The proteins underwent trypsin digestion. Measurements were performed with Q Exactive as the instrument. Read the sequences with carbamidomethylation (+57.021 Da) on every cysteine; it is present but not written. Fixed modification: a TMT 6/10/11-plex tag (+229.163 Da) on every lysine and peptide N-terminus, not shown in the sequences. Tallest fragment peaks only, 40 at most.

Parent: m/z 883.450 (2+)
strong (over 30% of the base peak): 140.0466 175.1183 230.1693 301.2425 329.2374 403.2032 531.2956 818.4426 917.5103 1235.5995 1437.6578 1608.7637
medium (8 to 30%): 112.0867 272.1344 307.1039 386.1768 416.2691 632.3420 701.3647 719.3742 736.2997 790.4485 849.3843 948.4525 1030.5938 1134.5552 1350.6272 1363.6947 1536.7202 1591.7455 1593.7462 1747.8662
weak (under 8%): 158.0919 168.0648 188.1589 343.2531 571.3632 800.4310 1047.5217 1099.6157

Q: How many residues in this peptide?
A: 14 amino acid residues.

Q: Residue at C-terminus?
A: Arginine, R.

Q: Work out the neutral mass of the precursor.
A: In daltons, 1764.885, from (m/z − 1.00728) × 2.

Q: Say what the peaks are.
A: 175.1183 -> y1 +R | 403.2032 -> y3 +NN | 736.2997 -> y6 +SMD | 849.3843 -> y7 +L | 948.4525 -> y8 +V | 1047.5217 -> y9 +V | 1134.5552 -> y10 +S | 1235.5995 -> y11 +T | 1350.6272 -> y12 +D | 1437.6578 -> y13 +S | 329.2374 -> b1 +V | 416.2691 -> b2 +S | 531.2956 -> b3 +D | 632.3420 -> b4 +T | 719.3742 -> b5 +S | 818.4426 -> b6 +V | 917.5103 -> b7 +V | 1030.5938 -> b8 +L | 1363.6947 -> b11 +SMD | 158.0919 -> y1-NH3 | 272.1344 -> y2-NH3 | 386.1768 -> y3-NH3 | 701.3647 -> b5-H2O | 800.4310 -> b6-H2O | 1099.6157 -> b9-H2O | 301.2425 -> a1 | 790.4485 -> a6 | 112.0867 -> imm R-NH3 | 230.1693 -> tag ion

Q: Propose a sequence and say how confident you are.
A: VSDTSVVLSMDNNR (confidence 99%)